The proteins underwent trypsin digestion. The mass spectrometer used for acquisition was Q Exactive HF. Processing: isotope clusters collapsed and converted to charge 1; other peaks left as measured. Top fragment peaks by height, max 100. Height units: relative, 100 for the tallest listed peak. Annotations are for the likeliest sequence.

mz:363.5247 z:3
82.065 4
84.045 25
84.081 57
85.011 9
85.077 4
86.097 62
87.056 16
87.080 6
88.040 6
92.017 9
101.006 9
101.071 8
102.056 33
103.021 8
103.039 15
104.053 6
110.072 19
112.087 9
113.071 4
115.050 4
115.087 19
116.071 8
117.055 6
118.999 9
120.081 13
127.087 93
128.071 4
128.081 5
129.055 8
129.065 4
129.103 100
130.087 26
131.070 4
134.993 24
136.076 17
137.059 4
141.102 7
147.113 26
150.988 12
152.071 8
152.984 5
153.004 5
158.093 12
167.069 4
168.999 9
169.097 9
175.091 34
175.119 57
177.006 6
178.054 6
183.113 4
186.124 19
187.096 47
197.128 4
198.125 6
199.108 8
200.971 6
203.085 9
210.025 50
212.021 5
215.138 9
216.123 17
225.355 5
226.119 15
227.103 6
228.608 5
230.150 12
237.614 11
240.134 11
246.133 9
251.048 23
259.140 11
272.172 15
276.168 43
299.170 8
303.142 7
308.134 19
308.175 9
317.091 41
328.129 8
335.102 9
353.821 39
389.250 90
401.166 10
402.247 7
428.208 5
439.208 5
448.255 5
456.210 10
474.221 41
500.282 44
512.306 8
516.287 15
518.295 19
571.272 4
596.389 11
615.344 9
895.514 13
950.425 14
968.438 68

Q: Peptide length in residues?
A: A total of 9 residues.

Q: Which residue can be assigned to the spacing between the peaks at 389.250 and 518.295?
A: With a residue mass of 129.043, glutamate (E) matches the gap of 129.045.

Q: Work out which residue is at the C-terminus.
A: Arginine, symbol R.

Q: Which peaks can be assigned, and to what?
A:
- 84.045: imm(E-H2O)
- 84.081: imm(K-NH3)
- 86.097: imm(L/I)
- 88.040: imm(D)
- 102.056: imm(E)
- 112.087: imm(R-NH3)
- 158.093: y1-NH3
- 175.119: y1
- 186.124: y3-H2O^2
- 228.608: b4-H2O^2
- 230.150: b2
- 237.614: b4^2
- 259.140: y2-NH3
- 276.168: y2
- 299.170: y5-H2O^2
- 308.175: y5^2
- 389.250: y3
- 456.210: b4-H2O
- 474.221: b4
- 500.282: y4-H2O
- 518.295: y4
- 571.272: b5
- 615.344: y5

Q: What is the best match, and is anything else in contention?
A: TKEDPELTR 99%

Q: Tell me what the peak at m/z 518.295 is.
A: You are looking at y4 at m/z 518.295, which corresponds to the last 4 residues (ELTR), charge 1+.

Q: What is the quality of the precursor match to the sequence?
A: Theory gives m/z 363.5243; the error is then +1.2 ppm.